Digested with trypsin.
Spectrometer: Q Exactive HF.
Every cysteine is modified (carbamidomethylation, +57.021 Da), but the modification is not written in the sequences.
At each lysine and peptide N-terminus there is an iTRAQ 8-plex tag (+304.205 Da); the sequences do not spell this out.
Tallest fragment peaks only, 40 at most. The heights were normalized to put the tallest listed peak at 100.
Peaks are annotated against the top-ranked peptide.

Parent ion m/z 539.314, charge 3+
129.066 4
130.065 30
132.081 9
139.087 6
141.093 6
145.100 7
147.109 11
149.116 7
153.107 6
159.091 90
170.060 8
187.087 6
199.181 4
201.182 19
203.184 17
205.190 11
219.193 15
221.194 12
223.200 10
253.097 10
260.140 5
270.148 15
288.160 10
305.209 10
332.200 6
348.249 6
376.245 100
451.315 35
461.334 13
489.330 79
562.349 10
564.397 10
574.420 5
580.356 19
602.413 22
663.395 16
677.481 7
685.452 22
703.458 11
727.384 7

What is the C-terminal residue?
K, lysine.

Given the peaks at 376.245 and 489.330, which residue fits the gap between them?
Difference 113.085, in line with leucine or isoleucine (L/I) (residue mass 113.084).

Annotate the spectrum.
159.09 → immonium W
305.21 → whole tag
348.25 → a1
376.25 → b1
451.32 → y1
461.33 → a2
489.33 → b2
562.35 → y2-H2O
574.42 → a3
580.36 → y2
602.41 → b3
663.40 → y3-CH4SO
685.45 → b4-H2O
703.46 → b4
727.38 → y3

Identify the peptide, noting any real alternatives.
1. AIITWM[+15.9949]EK [secure]

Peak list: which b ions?
b1, b2, b3 and b4.

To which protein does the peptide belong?
Adipocyte enhancer-binding protein 1 (AEBP1, A0A452F924), residues 765 to 772; it is shared, with other genes numbering 2.

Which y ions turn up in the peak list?
y1, y2 and y3.